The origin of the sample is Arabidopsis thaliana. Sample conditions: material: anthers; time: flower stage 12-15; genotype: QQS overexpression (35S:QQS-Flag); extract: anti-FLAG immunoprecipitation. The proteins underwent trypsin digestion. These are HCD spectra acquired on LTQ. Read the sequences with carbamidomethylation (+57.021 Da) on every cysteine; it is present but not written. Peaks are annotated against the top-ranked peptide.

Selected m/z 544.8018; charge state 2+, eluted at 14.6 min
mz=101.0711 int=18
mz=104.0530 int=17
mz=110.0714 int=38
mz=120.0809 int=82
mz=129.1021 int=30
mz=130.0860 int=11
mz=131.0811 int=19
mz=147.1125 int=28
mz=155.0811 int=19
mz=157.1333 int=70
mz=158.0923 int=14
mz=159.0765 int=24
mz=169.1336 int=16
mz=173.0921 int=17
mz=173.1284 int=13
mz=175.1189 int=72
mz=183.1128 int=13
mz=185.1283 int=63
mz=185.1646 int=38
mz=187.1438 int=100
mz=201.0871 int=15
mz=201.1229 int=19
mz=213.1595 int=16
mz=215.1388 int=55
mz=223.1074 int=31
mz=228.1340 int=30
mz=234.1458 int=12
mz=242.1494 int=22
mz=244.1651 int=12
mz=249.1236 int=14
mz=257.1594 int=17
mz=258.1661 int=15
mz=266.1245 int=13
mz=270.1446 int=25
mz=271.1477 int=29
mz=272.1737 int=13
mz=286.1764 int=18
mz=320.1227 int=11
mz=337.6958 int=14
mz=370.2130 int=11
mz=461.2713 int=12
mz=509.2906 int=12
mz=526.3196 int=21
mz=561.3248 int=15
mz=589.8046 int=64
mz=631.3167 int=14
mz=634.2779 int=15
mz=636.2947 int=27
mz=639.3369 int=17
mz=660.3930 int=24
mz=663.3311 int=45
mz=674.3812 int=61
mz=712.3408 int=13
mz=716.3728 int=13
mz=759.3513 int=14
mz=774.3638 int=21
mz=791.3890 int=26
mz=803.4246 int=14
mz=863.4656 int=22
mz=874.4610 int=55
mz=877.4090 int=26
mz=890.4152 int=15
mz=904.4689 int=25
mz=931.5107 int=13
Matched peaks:
  101.07 Imm-Q
  129.10 y1-18
  130.09 y1-17
  147.11 y1
  157.13 a2
  185.13 b2
  234.15 y2
  461.27 y4
  663.33 y6
  774.36 y7-17
  791.39 y7
  904.47 y8
Possible peptides:
1. ALLQSDVQSK | 99%
Mods: none
Chemical formula: C46H81N13O17
Backbone bonds with an ion: 6 of 9
Stretches of unproven order: A1-L2, S5-D6, V7-Q8